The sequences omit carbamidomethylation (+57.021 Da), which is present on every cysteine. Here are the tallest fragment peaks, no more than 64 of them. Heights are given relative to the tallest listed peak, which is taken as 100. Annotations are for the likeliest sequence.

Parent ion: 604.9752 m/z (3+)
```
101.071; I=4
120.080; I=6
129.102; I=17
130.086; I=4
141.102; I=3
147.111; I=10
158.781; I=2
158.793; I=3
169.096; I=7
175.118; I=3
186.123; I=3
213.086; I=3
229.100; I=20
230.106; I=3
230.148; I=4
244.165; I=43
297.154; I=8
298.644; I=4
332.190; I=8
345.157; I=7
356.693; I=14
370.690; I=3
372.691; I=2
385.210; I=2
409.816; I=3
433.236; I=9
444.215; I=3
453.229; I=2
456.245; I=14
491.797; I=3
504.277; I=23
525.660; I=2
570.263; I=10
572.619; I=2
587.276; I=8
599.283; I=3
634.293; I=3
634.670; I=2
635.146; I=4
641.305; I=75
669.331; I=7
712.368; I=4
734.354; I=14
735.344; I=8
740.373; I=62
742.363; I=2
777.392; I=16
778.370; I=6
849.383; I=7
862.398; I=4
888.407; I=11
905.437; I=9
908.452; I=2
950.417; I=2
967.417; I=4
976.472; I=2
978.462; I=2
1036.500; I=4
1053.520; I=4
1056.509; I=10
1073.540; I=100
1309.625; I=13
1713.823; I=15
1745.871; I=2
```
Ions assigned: 1073.540: y10, 641.305: y6-NH3, 740.373: b7, 129.102: y1-H2O, 147.111: y1, 1056.509: y10-NH3, 230.148: b2, 712.368: a7, 101.071: Imm-Q, 130.086: y1-NH3, 370.690: b7(2+)
Interpretation: KTSTGQHSTVQPEVADK 40% or anything else 60%

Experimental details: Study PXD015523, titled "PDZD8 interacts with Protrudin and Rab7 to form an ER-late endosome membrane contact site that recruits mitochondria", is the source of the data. The origin of the sample is Homo sapiens. Conditions of this sample: strain: HCT116; material: cells; treatment: DSP crosslinking; extract: immunoprecipitation, on-bead tryptic digest. The proteins had been digested by trypsin. Note that the instrument was Q Exactive Plus. Fragment peaks have been charge-reduced to 1+ wherever their charge could be determined.